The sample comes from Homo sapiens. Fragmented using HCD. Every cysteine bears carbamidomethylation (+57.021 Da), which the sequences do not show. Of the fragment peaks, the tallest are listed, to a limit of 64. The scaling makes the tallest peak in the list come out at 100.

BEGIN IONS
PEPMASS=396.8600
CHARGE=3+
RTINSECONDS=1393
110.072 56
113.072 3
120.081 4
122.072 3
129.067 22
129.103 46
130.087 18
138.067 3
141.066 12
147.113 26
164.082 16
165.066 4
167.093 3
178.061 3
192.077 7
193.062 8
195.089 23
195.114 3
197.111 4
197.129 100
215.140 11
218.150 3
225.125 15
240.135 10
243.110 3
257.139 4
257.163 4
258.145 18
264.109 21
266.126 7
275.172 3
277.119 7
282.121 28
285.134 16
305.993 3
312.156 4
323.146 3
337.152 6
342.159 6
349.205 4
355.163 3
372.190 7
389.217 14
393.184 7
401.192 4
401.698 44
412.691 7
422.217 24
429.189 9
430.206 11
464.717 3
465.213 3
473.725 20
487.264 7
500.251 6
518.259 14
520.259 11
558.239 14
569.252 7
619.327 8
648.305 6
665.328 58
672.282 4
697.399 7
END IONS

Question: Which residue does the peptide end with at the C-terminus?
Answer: The residue is lysine (K).

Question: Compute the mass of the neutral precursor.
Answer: Subtract 1.00728 from the m/z and multiply the result by 3: 1187.558 Da.

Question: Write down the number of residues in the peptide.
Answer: 10 residues.

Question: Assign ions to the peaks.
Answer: imm. H at 110.072 | imm. F at 120.081 | y1-H2O at 129.103 | y1-NH3 at 130.087 | y1 at 147.113 | internal GH-CO at 167.093 | internal GH at 195.089 | y3^2 at 195.114 | a2 at 215.140 | b2-H2O at 225.125 | internal NQ at 243.110 | internal HF-CO at 257.139 | y2-H2O at 257.163 | y2-NH3 at 258.145 | internal SGH-H2O at 264.109 | y2 at 275.172 | internal FE at 277.119 | internal SGH at 282.121 | internal HF at 285.134 | b3-H2O at 312.156 | internal GHF at 342.159 | y3-NH3 at 372.190 | y3 at 389.217 | y6-NH3^2 at 393.184 | y6^2 at 401.698 | internal SGHF at 429.189 | y7^2 at 430.206 | y8-H2O^2 at 464.717 | y8-NH3^2 at 465.213 | y8^2 at 473.725 | y4-H2O at 500.251 | y4 at 518.259 | y5-NH3 at 648.305 | y5 at 665.328

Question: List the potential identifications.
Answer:
* ELSGHFENQK (confidence 0.99)

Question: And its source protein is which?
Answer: Drebrin (DBN1, Q16643), residues 53 to 62.

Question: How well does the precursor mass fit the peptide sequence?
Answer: The theoretical m/z is 396.8596, which gives an error of +0.9 ppm.

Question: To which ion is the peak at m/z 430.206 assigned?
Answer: For m/z 430.206, the assignment is y7^2: the last 7 residues (GHFENQK), charge 2+.